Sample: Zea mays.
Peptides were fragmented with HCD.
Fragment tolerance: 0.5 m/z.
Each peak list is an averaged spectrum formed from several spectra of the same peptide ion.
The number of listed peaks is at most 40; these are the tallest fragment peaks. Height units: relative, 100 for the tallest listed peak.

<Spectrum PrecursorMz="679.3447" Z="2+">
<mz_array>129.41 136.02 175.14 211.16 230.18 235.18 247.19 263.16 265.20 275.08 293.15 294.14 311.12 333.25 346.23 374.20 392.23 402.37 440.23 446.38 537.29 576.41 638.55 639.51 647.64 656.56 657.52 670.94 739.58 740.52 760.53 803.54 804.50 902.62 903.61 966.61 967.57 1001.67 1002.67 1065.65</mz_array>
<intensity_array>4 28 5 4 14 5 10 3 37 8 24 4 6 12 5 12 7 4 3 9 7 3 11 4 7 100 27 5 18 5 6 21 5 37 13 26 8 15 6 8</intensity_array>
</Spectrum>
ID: EYVYM[+15.9949]PLLGTR
Chance of being right: 99%
Competing matches: none
Matched intensity: 67%
Bond coverage: 7 of 10
Order not shown by the fragments: E1-Y2, P6-L7, G9-T10
Fragment matches: 136.02 imm Y | 175.14 y1 | 265.20 a2 | 275.08 b2-H2O | 293.15 b2 | 333.25 y3 | 374.20 b3-H2O | 392.23 b3 | 402.37 y7²⁺ | 446.38 y4 | 537.29 b4-H2O | 638.55 y6-H2O | 656.56 y6 | 657.52 y6 iso1 | 803.54 y7 | 804.50 y7 iso1 | 966.61 y8 | 967.57 y8 iso1 | 1065.65 y9